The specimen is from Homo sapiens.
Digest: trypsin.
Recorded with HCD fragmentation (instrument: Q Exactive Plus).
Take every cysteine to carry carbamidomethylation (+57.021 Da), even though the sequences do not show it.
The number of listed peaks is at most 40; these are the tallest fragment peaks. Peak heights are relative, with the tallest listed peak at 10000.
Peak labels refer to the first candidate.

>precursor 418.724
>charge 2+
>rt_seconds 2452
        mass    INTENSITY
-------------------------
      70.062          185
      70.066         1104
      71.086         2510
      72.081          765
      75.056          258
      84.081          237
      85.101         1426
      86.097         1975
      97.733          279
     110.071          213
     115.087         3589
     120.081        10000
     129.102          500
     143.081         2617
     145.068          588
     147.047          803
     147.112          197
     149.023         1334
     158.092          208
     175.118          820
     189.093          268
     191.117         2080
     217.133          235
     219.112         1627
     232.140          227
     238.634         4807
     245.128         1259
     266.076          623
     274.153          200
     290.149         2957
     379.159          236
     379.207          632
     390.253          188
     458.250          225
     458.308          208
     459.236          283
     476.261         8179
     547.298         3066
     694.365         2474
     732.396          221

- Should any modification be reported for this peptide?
  Nope.

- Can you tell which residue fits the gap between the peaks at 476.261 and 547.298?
  Gap: 71.037 | Match: alanine (A) | Residue mass: 71.037

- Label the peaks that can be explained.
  {"y(1)+": 175.118, "y(2)+": 232.140, "y(3)+": 379.207, "y(4)+": 476.261, "y(4)++": 238.634, "y(5)+": 547.298, "y(5)++": 274.153, "y(6)+": 694.365, "b(2)+": 143.081, "b(3)+": 290.149, "y(1)-NH3+": 158.092, "y(4)-H2O+": 458.250, "y(4)-NH3+": 459.236, "a(2)+": 115.087, "AF-CO internal": 191.117, "PF-CO internal": 217.133, "AF internal": 219.112, "PF internal": 245.128, "immonium P": 70.066, "immonium F": 120.081}

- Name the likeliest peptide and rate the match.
  AAFAPFGR
Confidence in the match: near certain, 99%